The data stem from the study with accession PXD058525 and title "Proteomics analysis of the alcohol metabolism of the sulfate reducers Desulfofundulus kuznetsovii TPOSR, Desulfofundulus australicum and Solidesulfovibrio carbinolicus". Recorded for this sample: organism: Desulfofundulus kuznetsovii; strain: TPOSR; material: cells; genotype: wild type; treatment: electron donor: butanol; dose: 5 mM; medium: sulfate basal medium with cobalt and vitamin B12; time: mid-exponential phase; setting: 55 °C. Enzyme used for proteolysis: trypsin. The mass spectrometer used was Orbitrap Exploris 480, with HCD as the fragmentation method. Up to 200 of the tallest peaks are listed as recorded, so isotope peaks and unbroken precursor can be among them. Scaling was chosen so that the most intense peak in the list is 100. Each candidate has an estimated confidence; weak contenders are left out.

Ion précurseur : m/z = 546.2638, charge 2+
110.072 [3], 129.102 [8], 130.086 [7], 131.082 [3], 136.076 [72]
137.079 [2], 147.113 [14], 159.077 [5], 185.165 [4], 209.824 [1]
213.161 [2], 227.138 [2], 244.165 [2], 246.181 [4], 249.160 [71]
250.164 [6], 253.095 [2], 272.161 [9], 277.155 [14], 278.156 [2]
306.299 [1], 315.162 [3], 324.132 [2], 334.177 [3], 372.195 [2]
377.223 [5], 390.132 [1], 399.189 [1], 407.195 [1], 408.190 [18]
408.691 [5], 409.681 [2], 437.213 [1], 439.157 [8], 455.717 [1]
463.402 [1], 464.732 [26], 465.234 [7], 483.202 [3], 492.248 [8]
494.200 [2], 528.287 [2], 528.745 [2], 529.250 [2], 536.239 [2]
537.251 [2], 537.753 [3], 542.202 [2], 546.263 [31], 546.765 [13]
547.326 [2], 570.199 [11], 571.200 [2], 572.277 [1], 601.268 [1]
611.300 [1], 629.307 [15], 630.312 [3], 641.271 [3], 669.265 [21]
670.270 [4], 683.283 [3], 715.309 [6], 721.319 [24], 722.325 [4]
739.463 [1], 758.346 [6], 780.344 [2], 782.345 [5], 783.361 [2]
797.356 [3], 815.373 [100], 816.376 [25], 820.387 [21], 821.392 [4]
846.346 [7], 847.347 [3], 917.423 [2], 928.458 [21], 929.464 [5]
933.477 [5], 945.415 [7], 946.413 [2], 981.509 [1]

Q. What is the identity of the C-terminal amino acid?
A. Residue: lysine (K).

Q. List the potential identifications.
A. YLGEHDMVK
Assignment confidence: 99%

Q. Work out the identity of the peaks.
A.
  110.07 Imm-H
  129.10 y1-H2O
  130.09 y1-NH3
  136.08 Imm-Y
  137.08 Imm-Y 13C
  147.11 y1
  246.18 y2
  249.16 a2
  250.16 a2 13C
  253.10 internal-HD
  277.16 b2
  278.16 b2 13C
  315.16 y5++
  324.13 internal-GEH
  334.18 b3
  377.22 y3
  399.19 y7-H2O++
  408.19 y7++
  408.69 y7++ 13C
  437.21 internal-LGEH
  439.16 internal-GEHD
  464.73 y8++
  465.23 y8++ 13C
  483.20 internal-HDMV
  492.25 y4
  537.75 precursor-NH3++
  546.26 precursor++
  546.77 precursor++ 13C
  611.30 y5-H2O
  629.31 y5
  630.31 y5 13C
  715.31 b6
  758.35 y6
  797.36 y7-H2O
  815.37 y7
  816.38 y7 13C
  846.35 b7
  847.35 b7 13C
  917.42 a8
  928.46 y8
  929.46 y8 13C
  945.42 b8
  946.41 b8 13C

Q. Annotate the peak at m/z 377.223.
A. The peak at m/z 377.223 is assigned to y3, which represents the last 3 residues (MVK), charge 1+.